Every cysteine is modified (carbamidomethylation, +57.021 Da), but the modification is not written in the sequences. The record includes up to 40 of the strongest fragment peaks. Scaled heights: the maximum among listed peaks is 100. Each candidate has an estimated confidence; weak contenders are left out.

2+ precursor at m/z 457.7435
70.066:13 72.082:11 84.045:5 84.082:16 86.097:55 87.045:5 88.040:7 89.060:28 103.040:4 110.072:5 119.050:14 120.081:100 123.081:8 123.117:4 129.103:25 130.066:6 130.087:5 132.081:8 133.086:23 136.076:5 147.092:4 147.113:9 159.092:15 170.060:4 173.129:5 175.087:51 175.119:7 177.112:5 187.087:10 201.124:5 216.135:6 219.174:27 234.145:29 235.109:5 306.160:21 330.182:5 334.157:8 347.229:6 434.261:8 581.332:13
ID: FWFSISK 0.99
Explained intensity: 56%
Organism: Nitrospira moscoviensis
Precursor neutral mass: 913.472 Da
Peak annotations:
84.082,imm K-NH3
86.097,imm L/I
120.081,imm F
129.103,y1-H2O
130.087,y1-NH3
147.113,y1
159.092,imm W
173.129,internal-SI-CO
201.124,internal-SI
216.135,y2-H2O
234.145,y2
235.109,internal-FS
306.160,a2
334.157,b2
347.229,y3
434.261,y4
581.332,y5

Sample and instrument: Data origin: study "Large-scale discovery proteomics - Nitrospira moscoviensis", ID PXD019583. This one is from Nitrospira moscoviensis. Soluble proteins: bead/sonication lysis, TCA precipitation, urea, DTT/IAM, trypsin, high pH RP fractionation (8 fractions). Membranes: French press, ultracentrifugation, DDM solubilisation, LysC/trypsin/chymotrypsin digests, Oasis HLB. Nano-LC DDA on Q Exactive Plus, duplicate injections. Cleaved with trypsin.